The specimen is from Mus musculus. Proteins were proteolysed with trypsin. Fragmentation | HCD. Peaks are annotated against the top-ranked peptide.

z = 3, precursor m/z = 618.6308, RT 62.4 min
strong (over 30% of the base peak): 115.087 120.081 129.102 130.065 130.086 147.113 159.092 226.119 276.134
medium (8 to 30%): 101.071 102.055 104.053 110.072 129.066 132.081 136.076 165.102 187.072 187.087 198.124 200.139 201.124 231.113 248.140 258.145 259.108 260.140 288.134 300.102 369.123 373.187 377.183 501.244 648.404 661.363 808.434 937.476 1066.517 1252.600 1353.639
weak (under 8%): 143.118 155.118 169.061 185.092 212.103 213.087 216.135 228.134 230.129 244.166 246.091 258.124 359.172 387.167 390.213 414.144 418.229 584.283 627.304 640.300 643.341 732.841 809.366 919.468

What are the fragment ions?
147.113 y1, 418.229 y4, 661.363 y6, 808.434 y7, 937.476 y8, 1066.517 y9, 1252.600 y10, 1353.639 y11, 226.119 b2, 373.187 b3, 501.244 b4, 129.102 y1-H2O, 130.086 y1-NH3, 258.145 y2-H2O, 919.468 y8-H2O, 732.841 y12-NH3^2, 584.283 b5-H2O, 198.124 a2, 248.140 QF-CO internal, 260.140 TW-CO internal, 276.134 QF internal, 288.134 TW internal, 359.172 FQT-H2O internal, 377.183 FQT internal, 101.071 Q immonium, 102.055 E immonium, 120.081 F immonium, 159.092 W immonium

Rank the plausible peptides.
#1 PQFQTWEEFSRAAEK [99%]

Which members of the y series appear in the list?
y1, y4, y6, y7, y8, y9, y10 and y11.

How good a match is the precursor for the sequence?
A theoretical m/z of 618.6321 puts the error at -2.1 ppm.

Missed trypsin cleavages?
1, after R11.

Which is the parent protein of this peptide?
Signal recognition particle 9 kDa protein (Srp9, P49962), residues 2 to 16.